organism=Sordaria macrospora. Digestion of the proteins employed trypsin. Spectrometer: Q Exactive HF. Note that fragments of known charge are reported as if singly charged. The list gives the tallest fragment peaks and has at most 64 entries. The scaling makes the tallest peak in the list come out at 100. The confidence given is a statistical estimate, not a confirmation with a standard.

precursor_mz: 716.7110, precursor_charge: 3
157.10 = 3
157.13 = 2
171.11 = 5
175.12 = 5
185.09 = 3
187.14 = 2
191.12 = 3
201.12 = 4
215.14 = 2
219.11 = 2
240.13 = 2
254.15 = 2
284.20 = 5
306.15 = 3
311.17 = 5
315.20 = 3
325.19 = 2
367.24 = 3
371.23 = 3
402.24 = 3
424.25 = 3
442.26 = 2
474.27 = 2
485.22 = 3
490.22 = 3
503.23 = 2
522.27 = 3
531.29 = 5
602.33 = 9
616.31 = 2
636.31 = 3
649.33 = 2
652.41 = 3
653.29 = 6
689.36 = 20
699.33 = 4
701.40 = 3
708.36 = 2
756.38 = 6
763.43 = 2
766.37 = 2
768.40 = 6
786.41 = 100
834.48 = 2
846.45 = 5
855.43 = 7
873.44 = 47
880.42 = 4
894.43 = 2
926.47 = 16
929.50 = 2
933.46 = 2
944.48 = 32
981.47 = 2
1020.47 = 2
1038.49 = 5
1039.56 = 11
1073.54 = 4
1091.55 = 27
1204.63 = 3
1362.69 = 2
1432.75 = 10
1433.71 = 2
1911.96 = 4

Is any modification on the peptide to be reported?
Yes, it carries propionamide on C6.

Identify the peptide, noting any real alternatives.
GLLSAC(+71.04)VAGTIFASPSAEQVR (0.90)

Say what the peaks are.
y1 at 175.12, y3 at 402.24, y4 at 531.29, y5 at 602.33, y6 at 689.36, y8 at 873.44, y10 at 1091.55, y14 at 1433.71, b2 at 171.11, b3 at 284.20, b4 at 371.23, b5 at 442.26, b6 at 616.31, b8 at 786.41, b10 at 944.48, b12 at 1204.63, b14 at 1362.69, y8-H2O at 855.43, y10-H2O at 1073.54, y14-H2O^2 at 708.36, b5-H2O at 424.25, b8-H2O at 768.40, b10-H2O at 926.47, b11-H2O at 1039.56, internal SP-CO at 157.10, internal SP at 185.09, internal TI-CO at 187.14, internal FA-CO at 191.12, internal LS at 201.12, internal TI at 215.14, internal FA at 219.11, internal FAS at 306.15

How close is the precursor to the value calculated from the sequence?
Calc. m/z 716.7088, error +3.1 ppm.

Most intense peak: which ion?
What appears at m/z 786.41 is b8, namely the first 8 residues (GLLSACVA), charge 1+.